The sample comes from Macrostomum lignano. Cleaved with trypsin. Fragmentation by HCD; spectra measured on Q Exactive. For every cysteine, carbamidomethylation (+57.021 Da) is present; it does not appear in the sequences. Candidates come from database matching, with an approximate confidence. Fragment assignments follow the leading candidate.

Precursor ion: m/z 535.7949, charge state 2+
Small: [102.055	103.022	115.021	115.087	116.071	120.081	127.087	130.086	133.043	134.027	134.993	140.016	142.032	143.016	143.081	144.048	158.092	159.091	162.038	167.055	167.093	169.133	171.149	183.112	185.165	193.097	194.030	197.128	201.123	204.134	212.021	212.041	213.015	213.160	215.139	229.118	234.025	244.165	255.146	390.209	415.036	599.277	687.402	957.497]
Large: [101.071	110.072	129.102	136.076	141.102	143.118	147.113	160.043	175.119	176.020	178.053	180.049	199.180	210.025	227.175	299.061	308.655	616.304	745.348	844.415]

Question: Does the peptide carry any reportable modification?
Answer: The answer is no.

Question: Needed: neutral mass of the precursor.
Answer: Computed: 1069.575 Da. Method: (m/z − 1.00728) × 2.

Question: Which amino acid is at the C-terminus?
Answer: R, arginine.

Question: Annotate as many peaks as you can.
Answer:
| m/z | ion |
|---|---|
| 175.119 | y1 |
| 390.209 | y3 |
| 616.304 | y5 |
| 308.655 | y5 2+ |
| 745.348 | y6 |
| 844.415 | y7 |
| 957.497 | y8 |
| 227.175 | b2 |
| 158.092 | y1-NH3 |
| 599.277 | y5-NH3 |
| 199.180 | a2 |
| 102.055 | imm. E |

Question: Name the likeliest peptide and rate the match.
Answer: ILVEPETNR (prob. 99%)